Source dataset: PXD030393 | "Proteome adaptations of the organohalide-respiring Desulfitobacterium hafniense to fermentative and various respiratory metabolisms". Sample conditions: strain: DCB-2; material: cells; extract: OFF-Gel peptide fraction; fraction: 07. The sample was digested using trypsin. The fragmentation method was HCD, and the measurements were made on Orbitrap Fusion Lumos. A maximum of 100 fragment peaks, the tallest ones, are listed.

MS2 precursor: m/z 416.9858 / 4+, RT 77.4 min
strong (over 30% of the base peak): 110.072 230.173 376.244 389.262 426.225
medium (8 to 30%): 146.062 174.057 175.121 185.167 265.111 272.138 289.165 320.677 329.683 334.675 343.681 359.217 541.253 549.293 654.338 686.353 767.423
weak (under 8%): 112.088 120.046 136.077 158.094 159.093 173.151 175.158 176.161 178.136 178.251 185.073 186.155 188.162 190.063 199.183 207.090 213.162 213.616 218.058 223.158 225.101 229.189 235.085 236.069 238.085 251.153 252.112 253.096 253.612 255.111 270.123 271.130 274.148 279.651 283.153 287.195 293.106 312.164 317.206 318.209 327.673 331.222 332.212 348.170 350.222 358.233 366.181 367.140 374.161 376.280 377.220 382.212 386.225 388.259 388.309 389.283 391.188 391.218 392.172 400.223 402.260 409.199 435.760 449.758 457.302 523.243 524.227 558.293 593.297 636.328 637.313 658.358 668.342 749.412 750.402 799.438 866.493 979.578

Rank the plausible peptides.
- (tmt)-EW(kyn)HLVILDHNR, 90%

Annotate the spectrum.
175.121 is y1, 289.165 is y2, 426.225 is y3, 213.616 is y3 2+, 541.253 is y4, 271.130 is y4 2+, 654.338 is y5, 327.673 is y5 2+, 767.423 is y6, 866.493 is y7, 979.578 is y8, 359.217 is b1, 549.293 is b2, 686.353 is b3, 343.681 is b3 2+, 799.438 is b4, 400.223 is b4 2+, 449.758 is b5 2+, 158.094 is y1-NH3, 272.138 is y2-NH3, 409.199 is y3-NH3, 523.243 is y4-H2O, 524.227 is y4-NH3, 636.328 is y5-H2O, 637.313 is y5-NH3, 749.412 is y6-H2O, 750.402 is y6-NH3, 668.342 is b3-H2O, 334.675 is b3-H2O 2+, 391.218 is b4-H2O 2+, 331.222 is a1, 658.358 is a3, 350.222 is internal HLV, 366.181 is internal LDH, 367.140 is internal DHN, 110.072 is H immonium, 112.088 is R-NH3 immonium, 159.093 is W immonium, 230.173 is tag ion

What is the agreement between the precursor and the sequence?
The error is +8.6 ppm relative to the theoretical m/z of 416.9822.

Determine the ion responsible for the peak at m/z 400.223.
m/z 400.223 corresponds to b4 2+, i.e. the first 4 residues (EWHL), charge 2+.

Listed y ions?
y1, y2, y3, y4, y5, y6, y7 and y8.

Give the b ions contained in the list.
b1, b2, b3, b4 and b5.